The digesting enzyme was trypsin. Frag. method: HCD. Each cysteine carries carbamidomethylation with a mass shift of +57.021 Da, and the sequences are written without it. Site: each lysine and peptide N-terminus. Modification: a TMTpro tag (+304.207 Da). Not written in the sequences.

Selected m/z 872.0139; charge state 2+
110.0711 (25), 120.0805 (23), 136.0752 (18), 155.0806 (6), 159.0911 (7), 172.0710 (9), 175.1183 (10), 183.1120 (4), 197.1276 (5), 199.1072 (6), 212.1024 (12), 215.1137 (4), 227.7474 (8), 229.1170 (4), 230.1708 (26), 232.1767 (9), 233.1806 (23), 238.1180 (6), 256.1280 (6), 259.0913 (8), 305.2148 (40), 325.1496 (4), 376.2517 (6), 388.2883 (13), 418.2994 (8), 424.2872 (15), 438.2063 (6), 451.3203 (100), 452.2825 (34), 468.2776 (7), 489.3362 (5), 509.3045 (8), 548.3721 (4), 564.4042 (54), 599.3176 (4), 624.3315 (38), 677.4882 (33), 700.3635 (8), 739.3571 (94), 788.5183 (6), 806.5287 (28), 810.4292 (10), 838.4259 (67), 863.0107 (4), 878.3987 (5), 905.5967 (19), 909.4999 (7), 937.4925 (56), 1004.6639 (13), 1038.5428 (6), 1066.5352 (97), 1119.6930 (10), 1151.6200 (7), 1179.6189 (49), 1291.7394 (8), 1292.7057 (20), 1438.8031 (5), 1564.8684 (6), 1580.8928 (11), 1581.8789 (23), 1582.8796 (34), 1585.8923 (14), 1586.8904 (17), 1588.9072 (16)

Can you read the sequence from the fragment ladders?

Charge 2+ and m/z 872.0139 put the neutral mass of the precursor at 1742.013 Da.

y series, read from the C-terminus, starting from water plus a proton (19.018):
y1 451.3203: +432.3025 = K(+304.21)
y2 564.4042: +113.0839 = L/I
y3 677.4882: +113.0840 = L/I
y4 806.5287: +129.0405 = E
y5 905.5967: +99.0680 = V
y6 1004.6639: +99.0672 = V
y7 1119.6930: +115.0291 = D
y9 1291.7394: +172.0464 = possibly D + G (order not shown)
Step from the last y ion to MH+: 451.28 = F with the terminal +304.21

b ladder as read from the N-terminus, with a proton (1.007) as the base:
b1 452.2825: +451.2752 = F with the terminal +304.21
b2 509.3045: +57.0220 = G
b3 624.3315: +115.0270 = D
b4 739.3571: +115.0256 = D
b5 838.4259: +99.0688 = V
b6 937.4925: +99.0666 = V
b7 1066.5352: +129.0427 = E
b8 1179.6189: +113.0837 = L/I
b9 1292.7057: +113.0868 = L/I
From: last b ion; to: whole peptide (MH+ - H2O); difference: 432.30 = K(+304.21)

The peptide comes out as FGDDVVEIIK, calculated mass 1742.011 Da. The mass differences alone cannot distinguish L from I.

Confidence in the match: confident, 99%
Matched peaks:
imm F 120.0805
internal VE 229.1170
whole tag 305.2148
a1 424.2872
y1 451.3203
b1 452.2825
b2 509.3045
y2 564.4042
b3 624.3315
y3 677.4882
b4 739.3571
y4-H2O 788.5183
y4 806.5287
a5 810.4292
b5 838.4259
precursor-H2O++ 863.0107
y5 905.5967
a6 909.4999
b6 937.4925
y6 1004.6639
a7 1038.5428
b7 1066.5352
y7 1119.6930
a8 1151.6200
b8 1179.6189
y9 1291.7394
b9 1292.7057